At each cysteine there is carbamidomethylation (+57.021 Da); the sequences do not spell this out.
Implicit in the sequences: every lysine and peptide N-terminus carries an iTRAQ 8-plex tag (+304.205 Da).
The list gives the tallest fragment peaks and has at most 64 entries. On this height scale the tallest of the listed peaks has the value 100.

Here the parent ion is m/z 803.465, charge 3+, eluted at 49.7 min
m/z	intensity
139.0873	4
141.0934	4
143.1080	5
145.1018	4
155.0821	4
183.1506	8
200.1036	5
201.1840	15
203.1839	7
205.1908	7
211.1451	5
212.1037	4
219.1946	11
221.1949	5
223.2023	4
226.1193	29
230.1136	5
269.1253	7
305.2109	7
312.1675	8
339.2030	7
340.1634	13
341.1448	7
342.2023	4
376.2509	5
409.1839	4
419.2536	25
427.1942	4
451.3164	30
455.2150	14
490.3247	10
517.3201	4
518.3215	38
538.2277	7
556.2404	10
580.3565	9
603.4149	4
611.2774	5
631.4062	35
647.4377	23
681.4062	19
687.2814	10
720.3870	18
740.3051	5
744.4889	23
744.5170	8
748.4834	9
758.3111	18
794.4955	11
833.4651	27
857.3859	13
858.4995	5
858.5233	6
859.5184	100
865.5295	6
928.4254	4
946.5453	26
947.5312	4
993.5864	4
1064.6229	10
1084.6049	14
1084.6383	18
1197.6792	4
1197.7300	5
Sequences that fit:
1. ASQELIPIEDFITPVK [probable, 90%]
Theoretical neutral mass: 2407.3824 Da; Intensity explained: 19%; Bond coverage: 7 of 15; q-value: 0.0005; Protein's organism: Felis catus; Observed mass: 2407.373 Da
Annotation: 305.2109 (cleaved tag) | 376.2509 (b1) | 451.3164 (y1) | 647.4377 (y3) | 720.3870 (b4) | 748.4834 (y4) | 833.4651 (b5) | 946.5453 (b6)

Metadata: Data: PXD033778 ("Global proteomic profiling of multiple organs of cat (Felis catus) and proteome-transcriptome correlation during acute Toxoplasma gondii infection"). Sampled organism(s): Felis catus. Recorded for this sample: time: 7 days post-infection. Proteolysis was carried out with trypsin. Recorded on TripleTOF 5600.